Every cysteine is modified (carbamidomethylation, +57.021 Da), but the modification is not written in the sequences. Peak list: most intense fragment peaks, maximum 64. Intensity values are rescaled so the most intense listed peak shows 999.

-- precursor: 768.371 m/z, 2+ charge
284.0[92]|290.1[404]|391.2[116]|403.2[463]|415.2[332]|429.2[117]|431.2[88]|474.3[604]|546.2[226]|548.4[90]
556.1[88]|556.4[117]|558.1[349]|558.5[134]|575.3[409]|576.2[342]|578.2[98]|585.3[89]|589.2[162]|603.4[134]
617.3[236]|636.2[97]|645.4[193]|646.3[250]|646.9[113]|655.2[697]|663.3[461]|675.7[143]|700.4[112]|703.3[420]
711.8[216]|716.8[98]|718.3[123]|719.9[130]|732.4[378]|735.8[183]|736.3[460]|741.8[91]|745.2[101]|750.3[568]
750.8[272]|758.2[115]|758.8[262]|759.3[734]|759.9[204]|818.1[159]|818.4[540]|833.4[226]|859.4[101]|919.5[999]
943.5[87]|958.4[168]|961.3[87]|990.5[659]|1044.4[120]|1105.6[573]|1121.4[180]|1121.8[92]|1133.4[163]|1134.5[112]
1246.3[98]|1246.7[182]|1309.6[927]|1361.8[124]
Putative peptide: LIGM[Oxidation]DATDQTAIDR
Conf.: near certain, 99%
Share of listed intensity explained: 56% | Bonds covered: 12 of 13 | Protein match: phosphopyruvate hydratase (AB1Y20_018070, A0AB34JN10) | Location: 150-163 | Taxon: Prymnesium parvum
What each peak is:
284.0[92] = ?|290.1[404] = y2|391.2[116] = ?|403.2[463] = y3|415.2[332] = ?|429.2[117] = ?|431.2[88] = b4|474.3[604] = y4|546.2[226] = b5|548.4[90] = ?
556.1[88] = ?|556.4[117] = ?|558.1[349] = ?|558.5[134] = ?|575.3[409] = y5|576.2[342] = ?|578.2[98] = ?|585.3[89] = ?|589.2[162] = ?|603.4[134] = ?
617.3[236] = b6|636.2[97] = ?|645.4[193] = ?|646.3[250] = ?|646.9[113] = ?|655.2[697] = y12^2|663.3[461] = ?|675.7[143] = ?|700.4[112] = b7-H2O|703.3[420] = y6
711.8[216] = y13^2|716.8[98] = ?|718.3[123] = b7|719.9[130] = ?|732.4[378] = ?|735.8[183] = ?|736.3[460] = ?|741.8[91] = ?|745.2[101] = ?|750.3[568] = ?
750.8[272] = ?|758.2[115] = ?|758.8[262] = ?|759.3[734] = parent-H2O^2|759.9[204] = ?|818.1[159] = ?|818.4[540] = y7|833.4[226] = b8|859.4[101] = ?|919.5[999] = y8
943.5[87] = b9-H2O|958.4[168] = ?|961.3[87] = ?|990.5[659] = y9|1044.4[120] = ?|1105.6[573] = y10|1121.4[180] = ?|1121.8[92] = ?|1133.4[163] = b11|1134.5[112] = b11 isotope
1246.3[98] = ?|1246.7[182] = b12|1309.6[927] = y12|1361.8[124] = b13

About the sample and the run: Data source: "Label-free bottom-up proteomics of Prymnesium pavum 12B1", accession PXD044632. The biological source of the sample is Prymnesium parvum. Sample details: strain: 12B1; material: lyophilized cell pellet; extract: tryptic peptides (urea/SDS lysate). The proteins were cleaved with trypsin. The instrument in this experiment was Orbitrap Fusion; ions were fragmented by CID. MS2 resolution: low (0.5 m/z tolerance).